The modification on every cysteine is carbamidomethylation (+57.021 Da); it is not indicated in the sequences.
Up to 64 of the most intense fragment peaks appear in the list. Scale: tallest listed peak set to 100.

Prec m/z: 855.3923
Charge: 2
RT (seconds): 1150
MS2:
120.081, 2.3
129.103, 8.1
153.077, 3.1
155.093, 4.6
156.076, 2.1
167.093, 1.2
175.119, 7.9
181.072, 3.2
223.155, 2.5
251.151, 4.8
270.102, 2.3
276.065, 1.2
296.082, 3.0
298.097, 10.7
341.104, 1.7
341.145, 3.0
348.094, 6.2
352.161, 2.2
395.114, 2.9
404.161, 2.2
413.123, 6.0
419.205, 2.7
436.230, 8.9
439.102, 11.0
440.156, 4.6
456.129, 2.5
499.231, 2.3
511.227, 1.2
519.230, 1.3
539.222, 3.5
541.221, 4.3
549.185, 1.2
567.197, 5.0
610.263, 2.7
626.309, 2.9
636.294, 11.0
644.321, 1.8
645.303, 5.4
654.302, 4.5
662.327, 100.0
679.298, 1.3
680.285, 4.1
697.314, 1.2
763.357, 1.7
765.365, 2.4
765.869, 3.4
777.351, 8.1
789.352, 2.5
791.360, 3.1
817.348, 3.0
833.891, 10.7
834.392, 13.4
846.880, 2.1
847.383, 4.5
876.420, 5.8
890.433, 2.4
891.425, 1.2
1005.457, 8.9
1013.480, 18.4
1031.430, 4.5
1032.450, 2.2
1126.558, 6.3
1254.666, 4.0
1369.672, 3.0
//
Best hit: [Carbamyl]-HCDKLHVDPENFR - confident, 99%
Modified residues: carbamylation on the N-terminus; Monoisotopic mass: 1708.7740 Da; Mass error: -2.3 ppm; Matched intensity: 61%; Backbone bonds with an ion: 10 of 12; Observed mass: 1708.770 Da
Ion assignments:
ion	m/z
imm. F	120.081
a(1)	153.077
y(1)	175.119
b(1)	181.072
internal-LH-CO	223.155
internal-LH	251.151
internal-CD	276.065
b(2)	341.104
internal-PEN	341.145
internal-HVD	352.161
internal-CDK	404.161
y(3)-NH3	419.205
y(3)	436.230
b(3)	456.129
b(4)-NH3	567.197
y(5)-H2O	644.321
y(5)-NH3	645.303
y(5)	662.327
b(5)-H2O	679.298
b(5)-NH3	680.285
b(5)	697.314
y(12)²⁺	765.365
y(12)²⁺ M+1	765.869
y(6)	777.351
b(6)-NH3	817.348
p-NH3²⁺	846.880
y(7)	876.420
y(8)	1013.480
b(8)-NH3	1031.430
y(9)	1126.558
y(10)	1254.666
y(11)	1369.672

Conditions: The biological material was derived from Homo sapiens. Experimental condition: material: lung tissue; clinical group: adjacent non-tumor lung; method: label-free LC-MS/MS, Q Exactive, basic reversed-phase fractionation; fraction: bRPLC fraction 08. Fragmentation = HCD.